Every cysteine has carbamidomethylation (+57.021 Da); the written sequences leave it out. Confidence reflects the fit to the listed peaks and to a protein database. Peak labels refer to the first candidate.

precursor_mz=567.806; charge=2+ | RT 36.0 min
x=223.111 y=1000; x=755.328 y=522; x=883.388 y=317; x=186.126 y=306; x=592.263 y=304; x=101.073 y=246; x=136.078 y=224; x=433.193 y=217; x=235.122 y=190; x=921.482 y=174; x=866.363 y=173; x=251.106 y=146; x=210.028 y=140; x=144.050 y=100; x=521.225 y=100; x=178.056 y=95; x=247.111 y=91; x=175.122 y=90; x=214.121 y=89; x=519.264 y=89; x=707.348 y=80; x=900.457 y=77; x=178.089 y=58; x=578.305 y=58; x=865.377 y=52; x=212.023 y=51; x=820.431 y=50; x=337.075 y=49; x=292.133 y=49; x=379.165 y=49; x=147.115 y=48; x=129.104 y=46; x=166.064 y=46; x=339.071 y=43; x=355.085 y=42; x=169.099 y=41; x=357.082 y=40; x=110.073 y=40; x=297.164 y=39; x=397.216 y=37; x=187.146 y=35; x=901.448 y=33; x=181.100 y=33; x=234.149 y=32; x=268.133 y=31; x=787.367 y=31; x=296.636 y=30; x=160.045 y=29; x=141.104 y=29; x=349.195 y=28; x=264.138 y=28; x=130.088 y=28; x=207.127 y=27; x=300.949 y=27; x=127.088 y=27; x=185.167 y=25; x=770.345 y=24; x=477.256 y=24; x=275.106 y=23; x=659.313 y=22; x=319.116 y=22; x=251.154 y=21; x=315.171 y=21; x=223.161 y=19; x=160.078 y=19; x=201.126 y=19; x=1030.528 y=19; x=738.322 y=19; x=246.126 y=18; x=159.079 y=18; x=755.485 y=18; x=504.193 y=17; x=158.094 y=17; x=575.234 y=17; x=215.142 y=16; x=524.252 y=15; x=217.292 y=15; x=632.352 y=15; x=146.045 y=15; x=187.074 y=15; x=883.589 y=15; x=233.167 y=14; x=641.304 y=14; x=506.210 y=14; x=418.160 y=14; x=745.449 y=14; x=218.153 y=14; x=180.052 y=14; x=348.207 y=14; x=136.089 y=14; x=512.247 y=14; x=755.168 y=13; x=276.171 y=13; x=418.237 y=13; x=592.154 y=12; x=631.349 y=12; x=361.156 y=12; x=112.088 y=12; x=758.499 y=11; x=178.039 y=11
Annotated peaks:
129.104,y1-H2O
130.088,y1-NH3
147.115,y1
186.126,a2
201.126,y2-NH3
214.121,b2
218.153,y2
297.164,b3-H2O
315.171,b3
349.195,y3
477.256,y5
578.305,y6
707.348,y7
820.431,y8
921.482,y9
Ranking:
  NVTIETGAMAK | 90%
Modified residues: none; Molecular formula: C47H83N13O17S; Cleavages seen: 8 of 10; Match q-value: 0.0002; From protein: Dihydrolipoyl dehydrogenase (lpdA, A0A7Z8G4T7); Taxon: Carnobacterium divergens; Neutral mass: 1133.597 Da; Order taken from the database: N1-V2, G7-A8
Probable second peptide in the scan: PHIQFDYSK [z=2] - y2 234.149, b2 235.122, b3 348.207, y3 397.216, y5 659.313, y6 787.367, y7 900.457

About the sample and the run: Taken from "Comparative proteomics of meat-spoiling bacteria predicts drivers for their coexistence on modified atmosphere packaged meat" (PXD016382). Sample details: material: bacterial cells; medium: meat simulation medium; time: exponential growth phase. Digestion of the proteins employed trypsin. Setup: Q Exactive HF-X, HCD.